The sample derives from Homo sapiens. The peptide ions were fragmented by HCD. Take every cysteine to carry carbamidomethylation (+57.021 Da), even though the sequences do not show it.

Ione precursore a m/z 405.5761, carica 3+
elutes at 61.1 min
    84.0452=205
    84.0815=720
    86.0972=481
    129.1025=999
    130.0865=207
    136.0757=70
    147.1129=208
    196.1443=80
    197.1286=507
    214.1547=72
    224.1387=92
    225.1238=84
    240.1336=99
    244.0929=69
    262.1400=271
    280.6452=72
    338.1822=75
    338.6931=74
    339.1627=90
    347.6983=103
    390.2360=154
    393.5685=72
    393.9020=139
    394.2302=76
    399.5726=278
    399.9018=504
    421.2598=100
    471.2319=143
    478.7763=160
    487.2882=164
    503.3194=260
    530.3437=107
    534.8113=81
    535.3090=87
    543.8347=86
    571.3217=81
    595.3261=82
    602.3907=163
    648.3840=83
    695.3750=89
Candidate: QLNEKVLKDK - near certain
Mods: none; Theoretical neutral mass: 1213.7030 Da; Error: +2.8 ppm; Protein: WW domain-binding protein 11 (WBP11, Q9Y2W2); Residues: 72-81; Measured neutral mass: 1213.706 Da; Order taken from the database: N3-K5
Annotated peaks: [(129.1025, "y(1)-H2O"), (84.0815, "immonium K-NH3"), (399.9018, "p-NH3+++"), (86.0972, "immonium L/I"), (399.5726, "p-H2O+++"), (262.1400, "y(2)"), (503.3194, "y(4)"), (147.1129, "y(1)"), (130.0865, "y(1)-NH3"), (84.0452, "immonium E-H2O"), (487.2882, "y(8)++"), (602.3907, "y(5)"), (478.7763, "y(8)-NH3++"), (390.2360, "y(3)"), (347.6983, "b(6)-H2O++"), (421.2598, "y(7)-H2O++"), (224.1387, "b(2)-H2O"), (695.3750, "b(6)-NH3"), (535.3090, "b(9)++ M+1"), (543.8347, "y(9)++"), (225.1238, "b(2)-NH3"), (595.3261, "b(5)-H2O"), (534.8113, "b(9)++"), (338.1822, "b(3)-H2O"), (214.1547, "a(2)"), (244.0929, "NE internal")]